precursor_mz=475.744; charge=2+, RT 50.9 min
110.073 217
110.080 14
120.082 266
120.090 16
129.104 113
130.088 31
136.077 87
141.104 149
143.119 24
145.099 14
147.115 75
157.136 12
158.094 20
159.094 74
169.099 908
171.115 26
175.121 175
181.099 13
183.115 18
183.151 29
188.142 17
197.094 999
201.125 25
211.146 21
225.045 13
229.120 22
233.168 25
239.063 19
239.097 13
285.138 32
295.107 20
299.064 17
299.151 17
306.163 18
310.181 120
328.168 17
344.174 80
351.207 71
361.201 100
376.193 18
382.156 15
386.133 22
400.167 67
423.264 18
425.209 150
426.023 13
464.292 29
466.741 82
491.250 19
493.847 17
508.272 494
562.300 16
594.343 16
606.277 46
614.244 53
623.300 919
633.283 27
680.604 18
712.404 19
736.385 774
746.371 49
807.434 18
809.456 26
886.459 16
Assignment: [+42.0106]-TALDFWR (confident)
PTMs: acetylation on the N-terminus | Chemical formula: C45H63N11O12 | Monoisotopic mass: 949.4658 Da | Protein match: Torsin-1B (TOR1B, O14657) | Position in protein: 224-230 | Protein's organism: Homo sapiens
Assigned peaks:
175.121	y1 +R
361.201	y2 +W
508.272	y3 +F
623.300	y4 +D
736.385	y5 +L
158.094	y1-17
344.174	y2-17
491.250	y3-17
606.277	y4-17
197.094	b2-18
310.181	b3-18
425.209	b4-18
466.741	p-18^2
201.125	internal LD-28
229.120	internal LD
376.193	internal LDF
120.082	Imm-F
159.094	Imm-W

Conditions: Sample species: Homo sapiens. Cleavage enzyme: trypsin. Fragmentation = HCD.